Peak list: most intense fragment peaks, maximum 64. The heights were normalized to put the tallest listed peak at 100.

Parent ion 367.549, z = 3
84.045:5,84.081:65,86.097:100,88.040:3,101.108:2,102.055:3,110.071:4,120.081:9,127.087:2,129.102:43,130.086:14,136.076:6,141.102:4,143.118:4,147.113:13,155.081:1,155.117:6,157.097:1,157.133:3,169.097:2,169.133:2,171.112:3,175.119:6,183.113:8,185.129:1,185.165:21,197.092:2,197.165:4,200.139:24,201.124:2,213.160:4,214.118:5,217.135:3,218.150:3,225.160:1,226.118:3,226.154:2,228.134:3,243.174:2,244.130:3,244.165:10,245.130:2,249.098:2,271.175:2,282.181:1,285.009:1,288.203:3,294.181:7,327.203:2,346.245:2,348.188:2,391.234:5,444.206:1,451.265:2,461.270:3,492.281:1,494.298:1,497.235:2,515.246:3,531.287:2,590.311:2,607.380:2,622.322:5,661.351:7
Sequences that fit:
1. LVNIAEDKAK, very strong
Elemental formula: C48H85N13O16
Share of listed intensity explained: 69%
Bond coverage: 8 of 9
Assignments: 86.097 = L/I immonium; 84.081 = K-NH3 immonium; 129.102 = y1-H2O; 200.139 = y2-H2O; 185.165 = a2; 130.086 = y1-NH3; 147.113 = y1; 661.351 = y6; 84.045 = E-H2O immonium; 213.160 = b2; 218.150 = y2; 102.055 = E immonium; 88.040 = D immonium; 461.270 = y4; 201.124 = y2-NH3; 327.203 = b3; 346.245 = y3; 590.311 = y5; 101.108 = K immonium; 444.206 = int AEDK; 494.298 = b5-NH3

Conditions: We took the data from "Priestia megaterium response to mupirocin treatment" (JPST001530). Taxon: Priestia megaterium NBRC 15308 = ATCC 14581. Experimental condition: strain: NBRC 15308 (ATCC 14581). Cleaved with trypsin. Measured on Q Exactive.